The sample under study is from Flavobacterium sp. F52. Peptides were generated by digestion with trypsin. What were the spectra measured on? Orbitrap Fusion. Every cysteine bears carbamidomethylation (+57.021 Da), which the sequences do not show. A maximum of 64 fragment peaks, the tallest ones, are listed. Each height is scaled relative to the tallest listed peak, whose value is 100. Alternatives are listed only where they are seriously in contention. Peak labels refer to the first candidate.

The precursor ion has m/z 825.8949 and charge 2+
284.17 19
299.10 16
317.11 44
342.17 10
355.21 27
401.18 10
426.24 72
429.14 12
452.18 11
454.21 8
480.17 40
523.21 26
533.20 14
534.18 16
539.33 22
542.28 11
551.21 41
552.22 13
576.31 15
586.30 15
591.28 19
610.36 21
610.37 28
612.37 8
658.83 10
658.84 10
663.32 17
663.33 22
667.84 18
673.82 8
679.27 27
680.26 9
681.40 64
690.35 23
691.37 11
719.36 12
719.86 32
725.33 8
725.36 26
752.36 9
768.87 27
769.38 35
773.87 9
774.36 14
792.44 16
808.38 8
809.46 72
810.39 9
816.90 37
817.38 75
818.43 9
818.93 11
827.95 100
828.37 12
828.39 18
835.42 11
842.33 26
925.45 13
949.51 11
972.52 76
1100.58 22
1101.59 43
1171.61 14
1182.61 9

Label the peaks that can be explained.
284.17: y2 +HK
355.21: y3 +A
426.24: y4 +A
539.33: y5 +I
610.37: y6 +A
681.40: y7 +A
809.46: y8 +Q
972.52: y9 +Y
1100.58: y10 +Q
1171.61: y11 +A
586.30: y11++
667.84: y12++ +Y
725.36: y13++ +D
768.87: y14++ +S
317.11: b3 +NSD
480.17: b4 +Y
551.21: b5 +A
679.27: b6 +Q
842.33: b7 +Y
792.44: y8-NH3
542.28: y10-NH3++
299.10: b3-H2O
533.20: b5-H2O
534.18: b5-NH3
452.18: a4
523.21: a5
816.90: precursor-H2O++
817.38: precursor-NH3++
769.38: y14++ M+1

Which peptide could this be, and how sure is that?
- NSDYAQYQAAIAAHK	99%